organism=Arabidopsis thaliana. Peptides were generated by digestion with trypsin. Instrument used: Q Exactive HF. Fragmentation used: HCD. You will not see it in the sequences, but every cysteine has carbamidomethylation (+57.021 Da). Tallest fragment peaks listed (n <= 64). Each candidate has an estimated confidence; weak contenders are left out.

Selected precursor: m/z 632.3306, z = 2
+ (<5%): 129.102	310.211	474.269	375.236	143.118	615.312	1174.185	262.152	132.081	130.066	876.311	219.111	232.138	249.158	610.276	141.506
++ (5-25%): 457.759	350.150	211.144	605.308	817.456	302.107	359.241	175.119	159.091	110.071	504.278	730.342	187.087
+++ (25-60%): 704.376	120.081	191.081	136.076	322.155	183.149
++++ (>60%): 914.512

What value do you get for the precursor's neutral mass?
Taking the proton mass 1.00728 off the m/z and then multiplying by 2 gives 1262.647 Da.

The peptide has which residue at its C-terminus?
Arginine, symbol R.

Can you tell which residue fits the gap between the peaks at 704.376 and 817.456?
Gap of 113.080 observed, consistent with residue mass 113.084 for leucine or isoleucine (L/I).

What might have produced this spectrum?
- YWPLVMDIAR: high

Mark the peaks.
Y immonium 136.076, W immonium 159.091, y1 175.119, internal PL-CO 183.149, internal PL 211.144, internal PLV 310.211, a2 322.155, b2 350.150, y3 359.241, y8^2 457.759, y4 474.269, y5 605.308, y6 704.376, y7 817.456, y8 914.512

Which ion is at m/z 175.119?
Ion: y1. m/z: 175.119. Corresponds to the last residue (R), charge 1+.

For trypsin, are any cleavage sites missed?
None.